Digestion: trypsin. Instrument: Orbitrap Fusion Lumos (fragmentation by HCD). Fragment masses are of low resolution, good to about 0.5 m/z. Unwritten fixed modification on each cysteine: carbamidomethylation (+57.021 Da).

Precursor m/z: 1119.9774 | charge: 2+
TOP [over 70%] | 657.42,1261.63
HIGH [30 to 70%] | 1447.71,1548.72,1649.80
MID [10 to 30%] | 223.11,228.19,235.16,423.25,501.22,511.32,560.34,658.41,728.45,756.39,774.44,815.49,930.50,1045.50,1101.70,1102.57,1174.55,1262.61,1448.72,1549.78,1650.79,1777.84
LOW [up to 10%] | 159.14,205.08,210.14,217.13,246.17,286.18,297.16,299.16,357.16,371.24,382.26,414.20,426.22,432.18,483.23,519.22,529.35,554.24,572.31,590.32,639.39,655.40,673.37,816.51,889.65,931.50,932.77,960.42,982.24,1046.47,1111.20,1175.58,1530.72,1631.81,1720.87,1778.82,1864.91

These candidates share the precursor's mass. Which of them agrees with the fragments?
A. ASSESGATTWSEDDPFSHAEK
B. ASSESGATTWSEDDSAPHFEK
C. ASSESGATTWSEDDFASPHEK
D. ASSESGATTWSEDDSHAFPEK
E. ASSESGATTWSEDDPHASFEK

ASSESGATTWSEDDSAPHFEK, choice B. b and y ions with a match: 20 for A, 23 for B, 20 for C, 21 for D and 21 for E.

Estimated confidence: 0.99
Assigned peaks: 423.25 (y3) | 560.34 (y4) | 657.42 (y5) | 728.45 (y6) | 815.49 (y7) | 930.50 (y8) | 1045.50 (y9) | 1174.55 (y10) | 1261.63 (y11) | 1447.71 (y12) | 1548.72 (y13) | 1649.80 (y14) | 1720.87 (y15) | 1777.84 (y16) | 889.65 (y16++) | 1864.91 (y17) | 246.17 (b3) | 519.22 (b6) | 590.32 (b7) | 639.39 (y5-H2O) | 1530.72 (y13-H2O) | 1631.81 (y14-H2O) | 228.19 (b3-H2O) | 357.16 (b4-H2O) | 501.22 (b6-H2O) | 572.31 (b7-H2O) | 673.37 (b8-H2O) | 774.44 (b9-H2O) | 960.42 (b10-H2O) | 1111.20 (precursor-H2O++) | 658.41 (y5 13C) | 816.51 (y7 13C) | 931.50 (y8 13C) | 1046.47 (y9 13C) | 1175.58 (y10 13C) | 1262.61 (y11 13C) | 1448.72 (y12 13C) | 1549.78 (y13 13C) | 1650.79 (y14 13C) | 1778.82 (y16 13C)